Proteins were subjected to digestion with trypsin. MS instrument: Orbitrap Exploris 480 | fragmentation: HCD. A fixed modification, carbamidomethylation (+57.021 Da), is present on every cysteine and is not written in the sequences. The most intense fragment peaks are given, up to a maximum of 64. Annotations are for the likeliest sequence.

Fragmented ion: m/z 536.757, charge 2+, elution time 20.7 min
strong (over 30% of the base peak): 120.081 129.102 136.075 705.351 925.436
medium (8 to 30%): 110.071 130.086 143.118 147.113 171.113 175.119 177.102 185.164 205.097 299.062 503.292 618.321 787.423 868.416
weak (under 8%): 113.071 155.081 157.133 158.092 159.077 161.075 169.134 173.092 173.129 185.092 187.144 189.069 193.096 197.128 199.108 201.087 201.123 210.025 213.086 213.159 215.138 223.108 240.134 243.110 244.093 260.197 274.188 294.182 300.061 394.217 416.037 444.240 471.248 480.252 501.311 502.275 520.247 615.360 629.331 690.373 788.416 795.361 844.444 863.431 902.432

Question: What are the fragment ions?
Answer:
ion	m/z
y1	175.119
y2	274.188
y4	503.292
y5	618.321
y6	705.351
y7	868.416
y8	925.436
b2	205.097
y1-NH3	158.092
a2	177.102
imm F	120.081
imm Y	136.075

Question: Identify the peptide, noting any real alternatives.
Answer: FGYSDTQVR (prob. 99%)

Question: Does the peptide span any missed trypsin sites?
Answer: It has none.

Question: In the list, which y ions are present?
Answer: y1, y2, y4, y5, y6, y7 and y8.

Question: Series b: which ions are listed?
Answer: b2.